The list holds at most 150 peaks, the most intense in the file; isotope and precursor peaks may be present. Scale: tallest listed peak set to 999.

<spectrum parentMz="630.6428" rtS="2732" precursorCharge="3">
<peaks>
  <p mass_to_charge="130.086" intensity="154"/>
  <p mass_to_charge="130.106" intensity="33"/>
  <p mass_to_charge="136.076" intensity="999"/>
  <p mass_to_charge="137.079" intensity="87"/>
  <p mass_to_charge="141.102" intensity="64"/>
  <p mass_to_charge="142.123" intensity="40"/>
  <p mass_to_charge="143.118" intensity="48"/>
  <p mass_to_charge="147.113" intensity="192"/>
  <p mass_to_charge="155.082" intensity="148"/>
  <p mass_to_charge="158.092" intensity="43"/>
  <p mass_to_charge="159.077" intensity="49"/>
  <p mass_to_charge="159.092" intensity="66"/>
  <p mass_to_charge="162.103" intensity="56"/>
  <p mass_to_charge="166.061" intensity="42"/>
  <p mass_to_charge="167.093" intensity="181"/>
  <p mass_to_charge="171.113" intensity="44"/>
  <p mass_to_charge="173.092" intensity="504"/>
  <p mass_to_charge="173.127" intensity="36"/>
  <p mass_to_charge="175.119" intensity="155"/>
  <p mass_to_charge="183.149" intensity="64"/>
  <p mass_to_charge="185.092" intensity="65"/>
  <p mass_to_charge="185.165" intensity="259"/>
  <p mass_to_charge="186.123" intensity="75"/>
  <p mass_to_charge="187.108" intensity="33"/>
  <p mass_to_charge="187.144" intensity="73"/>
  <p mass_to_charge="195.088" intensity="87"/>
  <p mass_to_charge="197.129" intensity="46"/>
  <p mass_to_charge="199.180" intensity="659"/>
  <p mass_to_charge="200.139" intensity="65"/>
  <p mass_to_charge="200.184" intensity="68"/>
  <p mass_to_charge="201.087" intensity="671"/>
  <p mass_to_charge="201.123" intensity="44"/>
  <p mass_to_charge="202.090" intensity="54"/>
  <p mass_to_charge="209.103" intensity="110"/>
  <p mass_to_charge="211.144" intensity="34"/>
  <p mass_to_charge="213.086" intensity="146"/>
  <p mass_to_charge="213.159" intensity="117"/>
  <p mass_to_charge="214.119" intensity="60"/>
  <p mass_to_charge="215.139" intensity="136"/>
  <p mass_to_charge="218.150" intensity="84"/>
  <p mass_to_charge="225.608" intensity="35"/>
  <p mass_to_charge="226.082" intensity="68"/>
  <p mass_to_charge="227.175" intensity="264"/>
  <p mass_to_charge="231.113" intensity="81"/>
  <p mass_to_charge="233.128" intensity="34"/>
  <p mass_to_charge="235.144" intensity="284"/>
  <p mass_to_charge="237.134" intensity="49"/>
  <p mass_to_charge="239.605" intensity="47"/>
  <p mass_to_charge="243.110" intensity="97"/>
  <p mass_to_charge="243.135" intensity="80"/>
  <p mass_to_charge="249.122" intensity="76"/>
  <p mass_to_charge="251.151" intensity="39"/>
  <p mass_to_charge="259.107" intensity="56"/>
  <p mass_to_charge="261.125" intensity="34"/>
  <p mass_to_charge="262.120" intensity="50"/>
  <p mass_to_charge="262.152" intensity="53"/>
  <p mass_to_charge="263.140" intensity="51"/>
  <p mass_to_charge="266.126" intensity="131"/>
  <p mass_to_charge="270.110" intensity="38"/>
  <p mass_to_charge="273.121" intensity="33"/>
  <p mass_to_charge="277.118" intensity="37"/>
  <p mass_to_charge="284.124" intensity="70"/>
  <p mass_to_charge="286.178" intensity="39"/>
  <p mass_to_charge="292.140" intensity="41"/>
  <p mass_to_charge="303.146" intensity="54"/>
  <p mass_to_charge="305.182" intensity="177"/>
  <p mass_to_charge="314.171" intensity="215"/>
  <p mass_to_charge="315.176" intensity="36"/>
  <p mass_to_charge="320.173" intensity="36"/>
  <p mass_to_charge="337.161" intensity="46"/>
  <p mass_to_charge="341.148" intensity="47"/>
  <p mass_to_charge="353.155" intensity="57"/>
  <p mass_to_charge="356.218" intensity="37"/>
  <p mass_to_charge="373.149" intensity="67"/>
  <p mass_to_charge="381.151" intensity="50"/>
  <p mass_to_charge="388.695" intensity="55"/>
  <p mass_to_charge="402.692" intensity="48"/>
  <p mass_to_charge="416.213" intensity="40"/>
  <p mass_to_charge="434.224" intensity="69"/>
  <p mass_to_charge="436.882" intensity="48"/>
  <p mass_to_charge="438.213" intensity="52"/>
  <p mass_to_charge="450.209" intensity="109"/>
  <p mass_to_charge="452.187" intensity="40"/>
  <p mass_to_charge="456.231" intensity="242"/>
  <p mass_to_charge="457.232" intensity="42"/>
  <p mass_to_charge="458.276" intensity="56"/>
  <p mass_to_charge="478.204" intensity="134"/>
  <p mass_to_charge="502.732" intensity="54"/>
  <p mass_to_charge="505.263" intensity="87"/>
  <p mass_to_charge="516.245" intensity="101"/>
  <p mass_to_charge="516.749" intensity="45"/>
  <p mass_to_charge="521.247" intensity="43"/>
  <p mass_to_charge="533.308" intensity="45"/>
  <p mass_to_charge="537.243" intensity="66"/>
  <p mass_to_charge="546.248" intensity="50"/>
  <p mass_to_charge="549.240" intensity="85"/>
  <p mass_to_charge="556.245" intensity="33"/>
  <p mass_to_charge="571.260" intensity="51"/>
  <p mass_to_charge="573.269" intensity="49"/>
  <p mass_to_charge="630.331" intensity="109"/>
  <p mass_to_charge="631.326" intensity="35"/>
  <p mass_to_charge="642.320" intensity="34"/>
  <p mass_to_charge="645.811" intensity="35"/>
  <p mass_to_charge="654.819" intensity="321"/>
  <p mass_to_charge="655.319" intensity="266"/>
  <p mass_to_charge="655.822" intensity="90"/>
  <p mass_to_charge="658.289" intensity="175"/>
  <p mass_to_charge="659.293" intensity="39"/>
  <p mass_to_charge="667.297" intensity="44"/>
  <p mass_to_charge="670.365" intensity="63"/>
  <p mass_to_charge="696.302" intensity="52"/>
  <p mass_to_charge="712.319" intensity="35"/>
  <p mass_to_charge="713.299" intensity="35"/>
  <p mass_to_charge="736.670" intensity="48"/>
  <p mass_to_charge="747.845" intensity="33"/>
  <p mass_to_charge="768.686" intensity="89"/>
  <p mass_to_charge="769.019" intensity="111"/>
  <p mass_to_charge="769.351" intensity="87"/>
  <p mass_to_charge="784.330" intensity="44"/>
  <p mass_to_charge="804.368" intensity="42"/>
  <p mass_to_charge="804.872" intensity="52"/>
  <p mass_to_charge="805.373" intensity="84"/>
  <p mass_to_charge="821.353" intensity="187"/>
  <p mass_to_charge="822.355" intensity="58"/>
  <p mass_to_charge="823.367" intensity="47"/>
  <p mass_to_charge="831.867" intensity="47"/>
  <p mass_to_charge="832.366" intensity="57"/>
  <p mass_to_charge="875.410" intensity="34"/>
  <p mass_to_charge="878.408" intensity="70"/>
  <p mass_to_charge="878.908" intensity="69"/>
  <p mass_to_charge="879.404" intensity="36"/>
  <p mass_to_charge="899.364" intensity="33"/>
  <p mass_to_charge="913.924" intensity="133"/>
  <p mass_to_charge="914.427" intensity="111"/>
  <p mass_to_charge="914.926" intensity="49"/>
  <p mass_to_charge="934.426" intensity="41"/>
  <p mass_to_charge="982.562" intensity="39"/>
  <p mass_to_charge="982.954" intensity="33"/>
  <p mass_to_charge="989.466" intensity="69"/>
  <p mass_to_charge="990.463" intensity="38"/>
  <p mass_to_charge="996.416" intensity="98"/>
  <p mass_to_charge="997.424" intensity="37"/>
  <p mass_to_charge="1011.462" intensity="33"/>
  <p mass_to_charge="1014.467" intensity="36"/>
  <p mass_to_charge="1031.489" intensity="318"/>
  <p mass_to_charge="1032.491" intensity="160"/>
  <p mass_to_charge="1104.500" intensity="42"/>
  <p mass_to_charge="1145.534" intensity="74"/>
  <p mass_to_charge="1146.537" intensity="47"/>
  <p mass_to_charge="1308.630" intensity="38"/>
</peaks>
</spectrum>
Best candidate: IIEFNQNPLYSDH(cam)SR
Posterior probability: 90%
Other possibilities: none found
Modifications: carbamidomethylation on H13 | Chemical formula: C83H124N24O27 | Monoisotopic mass: 1888.9068 Da | Precursor error: -0.1 ppm | Matched intensity: 28% | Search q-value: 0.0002 | Residues the ladder does not order: F4-Q6, P8-L9
Annotated peaks: 136.076 immonium Y, 137.079 immonium Y M+1, 158.092 y1-NH3, 175.119 y1, 199.180 a2, 200.184 a2 M+1, 227.175 b2, 262.152 y2, 356.218 b3, 456.231 y3, 457.232 y3 M+1, 516.245 y8++, 516.749 y8++ M+1, 571.260 y4, 573.269 y9++, 658.289 y5, 659.293 y5 M+1, 821.353 y6, 822.355 y6 M+1, 1014.467 y8-NH3, 1031.489 y8, 1032.491 y8 M+1, 1145.534 y9, 1146.537 y9 M+1

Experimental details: Sample from Escherichia coli. The sample was digested using trypsin. Spectra from Q Exactive, fragmentation method HCD.